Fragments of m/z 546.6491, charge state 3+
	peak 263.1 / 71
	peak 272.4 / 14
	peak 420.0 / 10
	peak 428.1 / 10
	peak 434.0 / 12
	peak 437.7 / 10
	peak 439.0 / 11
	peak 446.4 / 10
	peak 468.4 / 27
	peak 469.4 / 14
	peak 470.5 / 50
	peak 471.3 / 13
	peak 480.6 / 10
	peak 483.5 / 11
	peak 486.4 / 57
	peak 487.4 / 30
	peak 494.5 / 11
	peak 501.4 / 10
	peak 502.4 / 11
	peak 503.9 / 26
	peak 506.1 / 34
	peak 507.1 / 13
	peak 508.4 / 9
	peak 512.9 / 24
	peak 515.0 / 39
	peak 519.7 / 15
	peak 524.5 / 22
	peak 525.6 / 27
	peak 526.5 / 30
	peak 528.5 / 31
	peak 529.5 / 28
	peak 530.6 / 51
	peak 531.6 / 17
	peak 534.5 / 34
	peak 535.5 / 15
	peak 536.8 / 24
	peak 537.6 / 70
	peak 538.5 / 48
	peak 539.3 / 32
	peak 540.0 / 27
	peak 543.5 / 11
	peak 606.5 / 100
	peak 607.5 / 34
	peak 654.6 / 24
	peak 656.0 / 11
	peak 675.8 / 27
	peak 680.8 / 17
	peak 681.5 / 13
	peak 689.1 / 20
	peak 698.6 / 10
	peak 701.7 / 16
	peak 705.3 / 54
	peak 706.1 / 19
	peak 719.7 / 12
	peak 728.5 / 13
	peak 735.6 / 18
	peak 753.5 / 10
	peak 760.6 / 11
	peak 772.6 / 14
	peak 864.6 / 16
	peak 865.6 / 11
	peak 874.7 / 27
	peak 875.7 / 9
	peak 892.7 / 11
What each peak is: [(446.4, "y4"), (543.5, "y5"), (272.4, "y5++"), (772.6, "y8"), (470.5, "y10++"), (434.0, "b9++"), (512.9, "b11++")]
Call: KIIGATNPAASAPGTIR, 95%
Mods: none; Chemical formula: C71H124N22O22; Precursor mass error: -0.4 ppm; Matched intensity: 9%; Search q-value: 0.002; Neutral mass: 1636.925 Da; Order not fixed by the main ion series: K1-N7, P8-A9, A10-S11, G14-R17

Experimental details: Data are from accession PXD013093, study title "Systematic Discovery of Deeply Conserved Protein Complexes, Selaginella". The sample material stems from Selaginella moellendorffii. Sample details: run type: fraction series; material: green tissue; extract: native protein extract, size exclusion chromatography; fraction: SEC fraction 26. The digesting enzyme was trypsin. Spectra were acquired on Orbitrap Fusion Lumos. Fragment tolerance: 0.5 m/z.